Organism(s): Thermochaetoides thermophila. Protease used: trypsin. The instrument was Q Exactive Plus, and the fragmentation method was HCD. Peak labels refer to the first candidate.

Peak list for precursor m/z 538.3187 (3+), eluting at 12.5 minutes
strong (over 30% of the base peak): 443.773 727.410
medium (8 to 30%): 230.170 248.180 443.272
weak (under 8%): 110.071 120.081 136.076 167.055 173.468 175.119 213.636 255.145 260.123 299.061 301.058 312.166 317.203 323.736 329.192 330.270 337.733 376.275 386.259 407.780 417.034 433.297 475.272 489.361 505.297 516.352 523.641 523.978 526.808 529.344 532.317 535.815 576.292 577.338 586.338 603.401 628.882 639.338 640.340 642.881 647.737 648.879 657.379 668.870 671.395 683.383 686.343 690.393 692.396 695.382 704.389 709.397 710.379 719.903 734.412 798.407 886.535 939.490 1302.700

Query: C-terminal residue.
R (arginine).

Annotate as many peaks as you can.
[(175.119, "y1 +R"), (329.192, "y3 +GP"), (727.410, "y7"), (939.490, "y9 +PD"), (648.879, "y10++ +K[TMT6plex]"), (317.203, "b1 +[TMT6plex]-S"), (337.733, "b2++ +K[TMT6plex]"), (386.259, "b3++ +P"), (886.535, "b4 +D"), (443.773, "b4++"), (535.815, "b6++ +PS"), (586.338, "b7++ +T"), (642.881, "b8++ +L"), (671.395, "b9++ +G"), (255.145, "y2-NH3"), (312.166, "y3-NH3"), (709.397, "y7-H2O"), (710.379, "y7-NH3"), (526.808, "b6-H2O++"), (577.338, "b7-H2O++"), (532.317, "precursor-H2O+++"), (230.170, "whole tag")]

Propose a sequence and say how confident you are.
[TMT6plex]-SK[TMT6plex]PDPSTLGPR [99%]

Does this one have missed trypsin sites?
There are none.

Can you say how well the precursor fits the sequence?
The error is -0.5 ppm, given a calculated m/z of 538.3189.

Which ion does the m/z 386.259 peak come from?
That's b3++ at m/z 386.259, in other words the first 3 residues (SKP), charge 2+.